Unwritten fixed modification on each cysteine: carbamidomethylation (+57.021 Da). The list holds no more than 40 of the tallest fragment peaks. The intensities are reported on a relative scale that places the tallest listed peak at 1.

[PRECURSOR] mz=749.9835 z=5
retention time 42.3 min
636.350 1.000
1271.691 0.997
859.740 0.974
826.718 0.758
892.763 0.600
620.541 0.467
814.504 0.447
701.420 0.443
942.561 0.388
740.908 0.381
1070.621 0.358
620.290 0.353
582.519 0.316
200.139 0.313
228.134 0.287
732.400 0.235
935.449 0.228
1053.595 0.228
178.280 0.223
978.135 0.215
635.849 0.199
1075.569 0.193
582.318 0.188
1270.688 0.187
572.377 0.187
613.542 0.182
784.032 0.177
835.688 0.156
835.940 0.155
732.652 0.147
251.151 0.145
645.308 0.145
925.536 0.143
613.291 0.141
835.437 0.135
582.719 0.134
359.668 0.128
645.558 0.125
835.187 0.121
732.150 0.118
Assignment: HLNSEHALDDRSTAQCRVQMQVVQQLELQLAK
Match probability: 0.90
PTMs: only the fixed ones; Calculated mass: 3744.8788 Da; Error: +0.6 ppm; Backbone bonds with an ion: 10 of 31; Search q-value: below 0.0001
Ions assigned: y(2)-18 200.139, int. LN 228.134, b(2) 251.151, b(6)(2+) 359.668, y(5) 572.377, y(6) 701.420, b(20)(3+) 784.032, y(7) 814.504, b(21)(3+) 826.718, b(22)(3+) 859.740, b(23)(3+) 892.763, y(8)-17 925.536, b(24)(3+) 935.449, y(8) 942.561, b(25)(3+) 978.135, y(9)-17 1053.595, y(9) 1070.621

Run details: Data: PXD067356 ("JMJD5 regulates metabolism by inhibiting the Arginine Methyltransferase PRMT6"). The study covers Homo sapiens and Mus musculus. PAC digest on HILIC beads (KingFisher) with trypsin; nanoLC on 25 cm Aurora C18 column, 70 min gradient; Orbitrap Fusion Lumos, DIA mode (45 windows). The peptides come from proteins digested with trypsin. Precursors were fragmented using HCD; instrument: Orbitrap Fusion Lumos.